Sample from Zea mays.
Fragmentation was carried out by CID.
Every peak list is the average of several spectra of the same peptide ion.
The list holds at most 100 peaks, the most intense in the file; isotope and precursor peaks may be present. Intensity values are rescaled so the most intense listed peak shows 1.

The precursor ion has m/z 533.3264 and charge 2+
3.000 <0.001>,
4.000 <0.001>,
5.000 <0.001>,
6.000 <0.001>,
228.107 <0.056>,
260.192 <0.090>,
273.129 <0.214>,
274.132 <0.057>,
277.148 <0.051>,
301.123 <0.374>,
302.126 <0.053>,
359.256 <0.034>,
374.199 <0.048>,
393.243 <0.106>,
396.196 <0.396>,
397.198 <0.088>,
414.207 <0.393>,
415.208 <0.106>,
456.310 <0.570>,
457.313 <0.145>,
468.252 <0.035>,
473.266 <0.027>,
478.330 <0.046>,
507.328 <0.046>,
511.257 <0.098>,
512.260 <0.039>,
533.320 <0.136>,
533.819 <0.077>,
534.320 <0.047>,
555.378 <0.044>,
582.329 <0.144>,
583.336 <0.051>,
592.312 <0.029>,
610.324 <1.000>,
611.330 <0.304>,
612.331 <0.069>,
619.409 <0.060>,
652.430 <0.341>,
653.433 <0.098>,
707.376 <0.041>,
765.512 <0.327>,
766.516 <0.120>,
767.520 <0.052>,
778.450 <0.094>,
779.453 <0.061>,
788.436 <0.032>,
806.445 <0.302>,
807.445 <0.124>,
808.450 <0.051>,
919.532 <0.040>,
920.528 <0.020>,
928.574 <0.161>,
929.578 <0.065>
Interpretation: HYLPVPVIK, 0.99
Formula: C53H84N12O11; Calculated mass: 1064.6383 Da; Bond coverage: 8 of 8; Residues whose order the peaks leave open: none
Fragment matches:
260.192,y2
273.129,a2
274.132,a2 13C
277.148,int YL
301.123,b2
302.126,b2 13C
359.256,y3
374.199,int YLP
393.243,int PVPV
396.196,b3-18
397.198,b3-18 13C
414.207,b3
415.208,b3 13C
456.310,y4
457.313,y4 13C
473.266,int YLPV
511.257,b4
512.260,b4 13C
533.320,parent(2+)
533.819,parent(2+) 13C
534.320,parent(2+) 13C2
555.378,y5
582.329,a5
583.336,a5 13C
592.312,b5-18
610.324,b5
611.330,b5 13C
612.331,b5 13C2
652.430,y6
653.433,y6 13C
707.376,b6
765.512,y7
766.516,y7 13C
767.520,y7 13C2
778.450,a7
779.453,a7 13C
788.436,b7-18
806.445,b7
807.445,b7 13C
808.450,b7 13C2
919.532,b8
920.528,b8 13C
928.574,y8
929.578,y8 13C